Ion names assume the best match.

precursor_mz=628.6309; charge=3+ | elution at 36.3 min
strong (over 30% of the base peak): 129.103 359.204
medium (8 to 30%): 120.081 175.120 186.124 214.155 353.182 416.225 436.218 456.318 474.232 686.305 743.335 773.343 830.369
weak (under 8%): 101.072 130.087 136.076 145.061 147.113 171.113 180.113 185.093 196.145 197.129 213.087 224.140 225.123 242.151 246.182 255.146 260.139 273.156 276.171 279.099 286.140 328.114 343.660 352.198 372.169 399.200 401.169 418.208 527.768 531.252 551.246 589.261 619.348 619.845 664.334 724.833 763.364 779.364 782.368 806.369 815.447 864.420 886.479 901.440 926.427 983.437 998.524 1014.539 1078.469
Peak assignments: 175.120 is y1 +R; 359.204 is y3 +PS; 474.232 is y4 +D; 589.261 is y5 +D; 686.305 is y6 +P; 343.660 is y6^2; 773.343 is y7 +S; 901.440 is y8 +K; 724.833 is y12^2; 806.369 is y13^2 +Y; 145.061 is b2 +SG; 273.156 is b3 +K; 436.218 is b4 +Y; 551.246 is b5 +D; 664.334 is b6 +L; 255.146 is b3-H2O; 418.208 is b4-H2O; 328.114 is int. PDD; 401.169 is int. DLD[Carbamidomethyl]; 120.081 is F immonium; 136.076 is Y immonium
Potential peptides:
  SGKYDLD[Carbamidomethyl]FKSPDDPSR (45%)
  SGKYDLDFK[Carbamidomethyl]SPDDPSR (20%)
Measured neutral mass: 1882.871 Da

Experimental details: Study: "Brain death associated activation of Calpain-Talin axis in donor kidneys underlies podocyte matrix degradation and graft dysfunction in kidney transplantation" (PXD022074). The sample derives from Homo sapiens. Experimental condition: run type: fraction series; material: kidney cortex biopsy, pooled; fraction: gel slice 14. Digestion: trypsin. The data come from Q Exactive HF.